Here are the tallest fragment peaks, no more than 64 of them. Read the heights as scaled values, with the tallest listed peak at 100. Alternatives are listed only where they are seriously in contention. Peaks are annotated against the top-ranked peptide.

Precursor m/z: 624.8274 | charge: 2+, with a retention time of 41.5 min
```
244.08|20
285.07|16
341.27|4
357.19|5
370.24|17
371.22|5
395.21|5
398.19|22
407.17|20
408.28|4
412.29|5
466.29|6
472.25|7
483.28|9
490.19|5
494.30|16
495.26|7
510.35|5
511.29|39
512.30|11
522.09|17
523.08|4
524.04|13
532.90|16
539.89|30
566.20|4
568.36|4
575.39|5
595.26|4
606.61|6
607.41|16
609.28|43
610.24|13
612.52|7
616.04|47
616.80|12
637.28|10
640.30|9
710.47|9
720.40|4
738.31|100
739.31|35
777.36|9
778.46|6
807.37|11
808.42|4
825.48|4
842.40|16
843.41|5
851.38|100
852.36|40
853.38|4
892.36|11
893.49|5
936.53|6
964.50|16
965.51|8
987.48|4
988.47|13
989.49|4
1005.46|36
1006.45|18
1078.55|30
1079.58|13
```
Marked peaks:
244.08 y2
407.17 y3
522.09 y4
609.28 y5
738.31 y6
851.38 y7
964.50 y8
1078.55 y9
539.89 y9(2+)
575.39 y10(2+)
285.07 b3
398.19 b4
511.29 b5
640.30 b6
842.40 b8
1005.46 b9
720.40 y6-H2O
494.30 b5-NH3
825.48 b8-NH3
987.48 b9-H2O
988.47 b9-NH3
370.24 a4
616.04 parent-H2O(2+)
408.28 y3 M+1
495.26 b5-NH3 M+1
512.30 b5 M+1
523.08 y4 M+1
610.24 y5 M+1
739.31 y6 M+1
843.41 b8 M+1
852.36 y7 M+1
965.51 y8 M+1
989.49 b9-NH3 M+1
1006.45 b9 M+1
1079.58 y9 M+1
Likeliest peptide: VANLLESDYPK [0.99]
Monoisotopic mass: 1247.6398 Da
Share of listed intensity explained: 79%
Measured neutral mass: 1247.640 Da
Order taken from the database: P10-K11

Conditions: Sample conditions: run type: fraction series; organism: Methanosaeta and Candidatus Velamenicoccus archaeovorus (enrichment culture); material: cells; medium: methanogenic medium with limonene as carbon source; extract: 10 000 S pellet (10kS cells); fraction: gel slice 01. Enzyme: trypsin. MS instrument: LTQ Orbitrap Velos | fragmentation: CID. Fragments were measured at unit resolution, so match them within 0.5 m/z.